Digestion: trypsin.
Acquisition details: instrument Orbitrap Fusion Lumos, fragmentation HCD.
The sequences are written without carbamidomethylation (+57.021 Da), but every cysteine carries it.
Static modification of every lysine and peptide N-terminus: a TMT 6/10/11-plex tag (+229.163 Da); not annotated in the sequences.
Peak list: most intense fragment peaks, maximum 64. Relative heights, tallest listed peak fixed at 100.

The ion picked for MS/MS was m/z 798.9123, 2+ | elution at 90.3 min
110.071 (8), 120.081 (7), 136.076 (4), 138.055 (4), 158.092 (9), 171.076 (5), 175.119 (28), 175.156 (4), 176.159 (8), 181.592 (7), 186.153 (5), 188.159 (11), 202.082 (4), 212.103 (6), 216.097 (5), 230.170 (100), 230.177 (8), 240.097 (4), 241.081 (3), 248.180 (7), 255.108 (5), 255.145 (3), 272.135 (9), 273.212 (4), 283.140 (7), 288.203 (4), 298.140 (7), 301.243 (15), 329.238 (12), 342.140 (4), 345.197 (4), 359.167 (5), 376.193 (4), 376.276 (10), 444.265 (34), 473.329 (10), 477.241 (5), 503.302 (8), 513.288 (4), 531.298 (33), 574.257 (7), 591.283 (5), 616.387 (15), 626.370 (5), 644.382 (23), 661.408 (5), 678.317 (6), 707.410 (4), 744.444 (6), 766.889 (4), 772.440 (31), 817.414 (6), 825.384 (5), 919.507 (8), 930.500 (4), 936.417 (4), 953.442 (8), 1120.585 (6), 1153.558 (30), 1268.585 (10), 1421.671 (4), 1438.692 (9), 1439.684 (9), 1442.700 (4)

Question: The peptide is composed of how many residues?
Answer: Residues: 12.

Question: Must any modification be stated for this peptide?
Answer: No, none to report.

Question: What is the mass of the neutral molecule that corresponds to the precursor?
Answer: The m/z less the proton mass (1.00728), all multiplied by 2, is 1595.810 Da.

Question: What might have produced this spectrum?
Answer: VDSIQFSNTSNR (secure, 99%)

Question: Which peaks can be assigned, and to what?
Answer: immonium F 120.08, y1-NH3 158.09, y1 175.12, SN internal 202.08, NT internal 216.10, intact tag 230.17, y2-NH3 272.14, a1 301.24, b1 329.24, y3-NH3 359.17, y3 376.19, b2 444.27, y4 477.24, a3 503.30, b3-H2O 513.29, b3 531.30, y5-NH3 574.26, y5 591.28, a4 616.39, b4-H2O 626.37, b4 644.38, y6 678.32, a5 744.44, b5 772.44, y7 825.38, b6 919.51, y8-NH3 936.42, y8 953.44, b8 1120.59, y10 1153.56, y11 1268.59